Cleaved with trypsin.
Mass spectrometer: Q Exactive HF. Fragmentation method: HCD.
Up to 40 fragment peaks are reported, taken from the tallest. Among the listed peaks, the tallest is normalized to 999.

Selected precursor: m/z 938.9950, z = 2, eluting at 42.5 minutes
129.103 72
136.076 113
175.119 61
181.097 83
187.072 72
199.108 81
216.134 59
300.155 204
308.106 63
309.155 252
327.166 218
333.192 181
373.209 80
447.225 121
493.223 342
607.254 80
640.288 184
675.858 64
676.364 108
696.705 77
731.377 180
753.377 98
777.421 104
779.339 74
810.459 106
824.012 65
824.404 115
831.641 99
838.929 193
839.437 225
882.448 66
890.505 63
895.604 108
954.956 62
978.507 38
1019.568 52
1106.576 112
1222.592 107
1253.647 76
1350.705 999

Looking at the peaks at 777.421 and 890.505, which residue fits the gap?
The peaks are 113.084 apart, matching leucine or isoleucine (L/I) with residue mass 113.084.

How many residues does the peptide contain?
A total of 16 residues.

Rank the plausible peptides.
1. LSPTQPFSELTFRPEK (firm, 99%)

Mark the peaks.
  1350.71 y11
  309.16 internal PTQ-H2O
  839.44 y14++ isotope
  327.17 internal PTQ
  838.93 y14++
  731.38 y12-NH3++
  1106.58 y9
  676.36 y5
  777.42 y6
  373.21 y3
  1253.65 y10
  129.10 y1-H2O
  882.45 y15++
  675.86 y11++
  890.51 y7

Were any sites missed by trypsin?
None present.

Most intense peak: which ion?
m/z: 1350.705 | Ion: y11 | Description: the last 11 residues (PFSELTFRPEK), charge 1+

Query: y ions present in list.
y3, y5, y6, y7, y9, y10, y11, y14 and y15.